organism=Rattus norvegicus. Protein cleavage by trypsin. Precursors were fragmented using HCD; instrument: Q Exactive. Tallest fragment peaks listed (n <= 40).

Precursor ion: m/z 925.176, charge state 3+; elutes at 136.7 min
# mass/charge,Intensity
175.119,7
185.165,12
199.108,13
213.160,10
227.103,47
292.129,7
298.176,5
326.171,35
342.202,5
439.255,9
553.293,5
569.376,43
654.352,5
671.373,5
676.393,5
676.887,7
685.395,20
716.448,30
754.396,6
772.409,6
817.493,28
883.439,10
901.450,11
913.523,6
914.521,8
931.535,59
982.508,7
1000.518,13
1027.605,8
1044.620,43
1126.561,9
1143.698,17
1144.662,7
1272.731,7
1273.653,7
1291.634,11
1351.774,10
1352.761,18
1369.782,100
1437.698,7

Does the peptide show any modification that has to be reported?
No modification to report.

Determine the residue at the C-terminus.
Residue: arginine (R).

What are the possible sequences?
- LVEESLTEVSGFIPEVLNTFPALLR	high

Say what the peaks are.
[(1369.782, "y12"), (931.535, "y8"), (227.103, "internal PE"), (1044.620, "y9"), (569.376, "y5"), (326.171, "internal PEV"), (716.448, "y6"), (817.493, "y7"), (685.395, "y12^2+"), (1352.761, "y12-NH3"), (1143.698, "y10"), (199.108, "internal PE-CO"), (1000.518, "b9"), (185.165, "a2"), (901.450, "b8"), (1291.634, "b12"), (883.439, "b8-H2O"), (213.160, "b2"), (1351.774, "y12-H2O"), (439.255, "internal IPEV"), (1126.561, "b11-H2O"), (676.887, "y12-NH3^2+"), (1272.731, "y11"), (982.508, "b9-H2O"), (292.129, "internal SGF"), (175.119, "y1"), (754.396, "b7-H2O"), (913.523, "y8-H2O"), (772.409, "b7"), (676.393, "y12-H2O^2+"), (342.202, "b3")]

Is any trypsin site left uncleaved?
Missed cleavages: none.

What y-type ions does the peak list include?
y1, y5, y6, y7, y8, y9, y10, y11 and y12.

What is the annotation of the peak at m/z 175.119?
The peak at m/z 175.119 belongs to y1, i.e. the last residue (R), charge 1+.

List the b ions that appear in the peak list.
b2, b3, b7, b8, b9 and b12.